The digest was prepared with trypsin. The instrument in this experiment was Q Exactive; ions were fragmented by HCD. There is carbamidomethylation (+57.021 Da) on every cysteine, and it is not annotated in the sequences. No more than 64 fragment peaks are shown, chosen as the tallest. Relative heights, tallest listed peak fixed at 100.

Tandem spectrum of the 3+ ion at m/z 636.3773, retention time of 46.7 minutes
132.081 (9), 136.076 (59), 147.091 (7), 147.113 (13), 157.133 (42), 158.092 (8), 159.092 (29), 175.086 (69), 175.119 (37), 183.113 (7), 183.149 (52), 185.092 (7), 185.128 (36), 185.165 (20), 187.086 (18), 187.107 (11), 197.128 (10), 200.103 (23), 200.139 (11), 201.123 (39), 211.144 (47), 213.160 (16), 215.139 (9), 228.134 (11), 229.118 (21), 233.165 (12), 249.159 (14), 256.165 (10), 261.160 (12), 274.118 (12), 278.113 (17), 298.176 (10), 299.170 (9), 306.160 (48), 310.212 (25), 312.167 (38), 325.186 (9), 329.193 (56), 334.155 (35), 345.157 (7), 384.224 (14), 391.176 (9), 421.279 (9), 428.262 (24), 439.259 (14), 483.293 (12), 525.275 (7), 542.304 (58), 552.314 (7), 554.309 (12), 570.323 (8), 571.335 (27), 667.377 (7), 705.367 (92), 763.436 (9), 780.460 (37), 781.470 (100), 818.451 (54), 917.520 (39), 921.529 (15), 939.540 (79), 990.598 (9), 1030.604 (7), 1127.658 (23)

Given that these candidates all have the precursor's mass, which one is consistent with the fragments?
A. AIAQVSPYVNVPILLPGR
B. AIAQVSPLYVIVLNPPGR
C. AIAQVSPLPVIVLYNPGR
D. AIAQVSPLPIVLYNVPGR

The answer is AIAQVSPLPIVLYNVPGR, option D. Match counts for b and y ions: 8 for A, 10 for B, 12 for C and 17 for D.

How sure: high, 99%
Annotation: y6 (705.367); imm(Y) (136.076); y5 (542.304); y3 (329.193); y7 (818.451); int(PL-CO) (183.149); int(PL) (211.144); a2 (157.133); y8 (917.520); y3-NH3 (312.167); y1 (175.119); b8 (780.460); b2 (185.128); int(PIV) (310.212); y4 (428.262); y10 (1127.658); int(AQ) (200.103); int(IV-CO) (185.165); int(YN) (278.113); int(IV) (213.160); b4 (384.224); b5 (483.293); int(QV) (228.134); int(QV-CO) (200.139); int(VS) (187.107); int(SPL) (298.176); b3 (256.165); int(VP) (197.128); int(PLPI) (421.279); b10 (990.598); int(AQV) (299.170); b8-NH3 (763.436); b6 (570.323); y1-NH3 (158.092); y9 (1030.604); b6-H2O (552.314); int(SP) (185.092); y5-NH3 (525.275); b7 (667.377)